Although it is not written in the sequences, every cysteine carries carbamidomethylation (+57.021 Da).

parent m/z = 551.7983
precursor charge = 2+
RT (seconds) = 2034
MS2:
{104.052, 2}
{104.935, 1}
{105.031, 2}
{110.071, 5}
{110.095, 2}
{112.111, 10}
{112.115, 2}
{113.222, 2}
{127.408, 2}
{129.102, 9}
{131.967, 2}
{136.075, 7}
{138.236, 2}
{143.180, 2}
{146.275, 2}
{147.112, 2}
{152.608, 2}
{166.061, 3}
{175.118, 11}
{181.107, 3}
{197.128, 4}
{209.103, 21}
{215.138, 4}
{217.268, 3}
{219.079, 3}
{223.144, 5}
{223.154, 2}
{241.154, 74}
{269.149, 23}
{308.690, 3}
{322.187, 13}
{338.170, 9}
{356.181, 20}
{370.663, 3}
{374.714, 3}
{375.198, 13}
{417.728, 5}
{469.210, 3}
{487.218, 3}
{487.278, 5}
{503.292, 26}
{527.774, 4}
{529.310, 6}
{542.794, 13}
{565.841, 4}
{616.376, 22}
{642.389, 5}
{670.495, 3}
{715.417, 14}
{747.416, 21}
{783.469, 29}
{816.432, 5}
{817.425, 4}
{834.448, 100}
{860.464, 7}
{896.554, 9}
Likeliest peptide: [Delta:H(2)C(2)]-ELSMIKAER
P(correct): 65%
Assignments: M immonium at 104.05; y(1)+ at 175.12; internal SM at 219.08; a(2)+ at 241.15; b(2)+ at 269.15; y(5)++ at 308.69; b(3)-H2O+ at 338.17; b(3)+ at 356.18; y(3)+ at 375.20; y(7)++ at 417.73; b(4)-H2O+ at 469.21; b(4)+ at 487.22; y(4)+ at 503.29; p-H2O++ at 542.79; y(5)+ at 616.38; y(6)+ at 747.42; y(7)-H2O+ at 816.43; y(7)-NH3+ at 817.43; y(7)+ at 834.45

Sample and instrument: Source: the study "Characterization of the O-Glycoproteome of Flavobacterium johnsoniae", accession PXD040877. Sample species: Flavobacterium johnsoniae UW101. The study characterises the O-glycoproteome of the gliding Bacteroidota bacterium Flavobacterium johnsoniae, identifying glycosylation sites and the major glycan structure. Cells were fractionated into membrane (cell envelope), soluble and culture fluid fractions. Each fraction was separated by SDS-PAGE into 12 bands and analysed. Experimental condition: strain: UW101; extract: SDS-PAGE gel bands, trypsin digest. The digest was prepared with trypsin. What were the spectra measured on? Orbitrap Fusion Lumos.